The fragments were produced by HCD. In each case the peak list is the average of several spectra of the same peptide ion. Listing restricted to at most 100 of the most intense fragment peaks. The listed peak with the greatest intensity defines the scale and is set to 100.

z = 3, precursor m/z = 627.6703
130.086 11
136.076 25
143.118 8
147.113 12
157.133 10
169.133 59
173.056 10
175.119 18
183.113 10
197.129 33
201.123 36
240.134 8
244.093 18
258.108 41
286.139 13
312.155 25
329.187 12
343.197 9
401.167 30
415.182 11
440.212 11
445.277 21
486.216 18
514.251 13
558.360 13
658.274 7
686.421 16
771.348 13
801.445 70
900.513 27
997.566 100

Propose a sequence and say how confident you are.
GDIDIADALPVDQLNALK, 0.99

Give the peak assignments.
y1-NH3 at 130.086, y1 at 147.113, internal PV-CO at 169.133, b2 at 173.056, internal PV at 197.129, internal DQ at 244.093, internal ADA at 258.108, b3 at 286.139, internal PVD at 312.155, b4 at 401.167, internal DIAD at 415.182, internal PVDQ at 440.212, y4 at 445.277, b5 at 514.251, y5 at 558.360, y6 at 686.421, b8 at 771.348, y7 at 801.445, y8 at 900.513, y9 at 997.566

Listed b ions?
b2, b3, b4, b5 and b8.